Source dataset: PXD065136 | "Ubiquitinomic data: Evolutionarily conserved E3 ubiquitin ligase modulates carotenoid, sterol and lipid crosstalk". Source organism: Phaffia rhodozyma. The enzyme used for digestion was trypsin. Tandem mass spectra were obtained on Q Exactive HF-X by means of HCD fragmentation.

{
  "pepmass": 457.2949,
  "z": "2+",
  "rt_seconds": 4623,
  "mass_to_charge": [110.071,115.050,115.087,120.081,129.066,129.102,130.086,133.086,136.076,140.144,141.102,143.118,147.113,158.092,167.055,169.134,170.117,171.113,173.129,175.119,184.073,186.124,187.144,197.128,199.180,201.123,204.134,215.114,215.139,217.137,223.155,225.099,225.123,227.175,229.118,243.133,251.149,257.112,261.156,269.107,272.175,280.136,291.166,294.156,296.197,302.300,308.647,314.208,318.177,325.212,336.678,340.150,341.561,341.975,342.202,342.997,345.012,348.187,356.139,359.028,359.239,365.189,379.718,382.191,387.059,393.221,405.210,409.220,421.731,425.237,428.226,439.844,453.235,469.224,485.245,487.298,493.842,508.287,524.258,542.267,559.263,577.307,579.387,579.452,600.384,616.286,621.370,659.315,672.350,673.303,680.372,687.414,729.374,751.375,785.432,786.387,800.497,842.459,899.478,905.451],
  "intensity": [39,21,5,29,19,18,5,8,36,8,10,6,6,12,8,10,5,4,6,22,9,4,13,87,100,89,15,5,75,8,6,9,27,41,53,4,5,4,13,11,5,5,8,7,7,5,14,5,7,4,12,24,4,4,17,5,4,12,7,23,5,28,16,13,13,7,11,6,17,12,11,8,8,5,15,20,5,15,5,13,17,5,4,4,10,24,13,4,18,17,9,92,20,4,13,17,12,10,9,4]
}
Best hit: LLSLQALR
Assignment confidence: 99%
Also possible: none close
Chemical formula: C41H76N12O11
Error: -0.4 ppm
Intensity explained: 21%
Backbone bonds with an ion: 6 of 7
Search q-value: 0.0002
From protein: TATA-binding protein-interacting protein (A0A0F7SP96)
Residues: 952-959
Taxon: Phaffia rhodozyma
Neutral mass: 912.575 Da
Order taken from the database: A6-L7
Fragment annotation: 158.092 (y1-NH3+), 175.119 (y1+), 199.180 (a2+), 227.175 (b2+), 296.197 (b3-H2O+), 314.208 (b3+), 359.239 (y3+), 487.298 (y4+), 600.384 (y5+), 687.414 (y6+), 800.497 (y7+)